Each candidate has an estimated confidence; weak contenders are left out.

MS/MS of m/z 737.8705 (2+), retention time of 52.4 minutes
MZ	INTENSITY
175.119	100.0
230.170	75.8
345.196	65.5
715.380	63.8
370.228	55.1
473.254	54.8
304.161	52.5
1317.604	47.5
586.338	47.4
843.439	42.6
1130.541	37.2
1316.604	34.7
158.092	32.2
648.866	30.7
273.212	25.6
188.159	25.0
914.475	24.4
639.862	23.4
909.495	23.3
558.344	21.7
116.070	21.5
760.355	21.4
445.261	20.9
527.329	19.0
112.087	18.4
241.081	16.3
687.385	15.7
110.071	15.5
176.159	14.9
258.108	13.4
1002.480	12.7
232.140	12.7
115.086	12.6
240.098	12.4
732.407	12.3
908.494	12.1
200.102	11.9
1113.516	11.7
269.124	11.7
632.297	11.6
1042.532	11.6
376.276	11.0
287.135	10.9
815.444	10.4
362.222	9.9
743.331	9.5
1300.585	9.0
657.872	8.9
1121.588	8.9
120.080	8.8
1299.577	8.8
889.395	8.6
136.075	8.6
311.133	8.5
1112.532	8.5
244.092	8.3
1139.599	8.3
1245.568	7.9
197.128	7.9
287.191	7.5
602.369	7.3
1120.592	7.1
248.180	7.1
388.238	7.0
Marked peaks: 175.119 [y_1]; 304.161 [y_2]; 632.297 [y_5]; 760.355 [y_6]; 889.395 [y_7]; 1002.480 [y_8]; 1130.541 [y_9]; 345.196 [b_1]; 473.254 [b_2]; 586.338 [b_3]; 715.380 [b_4]; 843.439 [b_5]; 914.475 [b_6]; 1042.532 [b_7]; 158.092 [y_1-NH3]; 287.135 [y_2-NH3]; 743.331 [y_6-NH3]; 1112.532 [y_9-H2O]; 1113.516 [y_9-NH3]; 445.261 [a_2]; 558.344 [a_3]; 687.385 [a_4]; 815.444 [a_5]; 200.102 [int. QA]; 240.098 [int. EQ-H2O]; 258.108 [int. EQ]; 112.087 [imm(R-NH3)]; 230.170 [cleaved tag]
Peptide matches:
  (+229.16)-DQLEQAQEER | 0.99
Molecular formula: C57[13C]4H100N17[15N]O24
Calculated monoisotopic mass: 1473.7262 Da
Error: +0.1 ppm
Share of listed intensity explained: 59%
Backbone bonds with an ion: 9 of 9
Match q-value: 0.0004
Protein: GRIP1-associated protein 1 (GRIPAP1, Q4V328)
Position in protein: 570-579
Measured neutral mass: 1473.726 Da
Residues whose order the peaks leave open: none

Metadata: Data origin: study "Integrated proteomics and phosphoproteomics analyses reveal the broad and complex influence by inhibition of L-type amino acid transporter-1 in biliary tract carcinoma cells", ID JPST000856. The material is from Homo sapiens. Proteins were subjected to digestion with trypsin. Measured on Q Exactive.